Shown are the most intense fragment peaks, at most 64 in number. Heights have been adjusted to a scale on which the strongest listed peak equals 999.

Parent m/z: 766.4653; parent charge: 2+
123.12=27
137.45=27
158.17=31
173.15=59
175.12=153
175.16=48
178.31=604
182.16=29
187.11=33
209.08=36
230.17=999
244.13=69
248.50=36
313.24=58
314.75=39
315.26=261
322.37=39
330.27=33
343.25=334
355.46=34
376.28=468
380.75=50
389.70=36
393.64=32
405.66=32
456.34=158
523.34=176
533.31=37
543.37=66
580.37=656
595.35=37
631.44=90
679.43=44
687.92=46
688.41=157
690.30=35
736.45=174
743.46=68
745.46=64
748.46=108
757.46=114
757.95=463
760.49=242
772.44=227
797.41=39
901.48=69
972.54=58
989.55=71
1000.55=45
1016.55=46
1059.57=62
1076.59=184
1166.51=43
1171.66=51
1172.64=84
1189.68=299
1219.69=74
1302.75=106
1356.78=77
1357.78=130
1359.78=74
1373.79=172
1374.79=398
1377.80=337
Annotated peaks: y1 175.12, y3 631.44, y4 760.49, y4++ 380.75, y6 989.55, y7 1076.59, y8 1189.68, b1 343.25, b2 456.34, b3 543.37, b5 772.44, b6 901.48, b7 1000.55, y4-NH3 743.46, y6-NH3 972.54, y7-NH3 1059.57, y8-H2O 1171.66, y8-NH3 1172.64, a1 315.26, prec-H2O++ 757.46, prec-NH3++ 757.95, intact tag 230.17
Match: [TMT6plex]-ILSNDEVK[TMT6plex]R - 99%
Modifications: a TMT 6/10/11-plex tag on the N-terminus and a TMT 6/10/11-plex tag on K8
Precursor mass error: +1.6 ppm
Intensity explained: 46%
Observed mass: 1530.916 Da

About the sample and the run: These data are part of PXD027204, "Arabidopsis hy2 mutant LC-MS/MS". The sample material stems from Arabidopsis thaliana. Sample details: strain: Col-4; material: seedlings; genotype: wild type; medium: half-strength Murashige and Skoog, 1% sucrose, agar; fraction: 5. Proteins were cut into peptides with trypsin. Instrument = Orbitrap Fusion Lumos; fragmentation = HCD.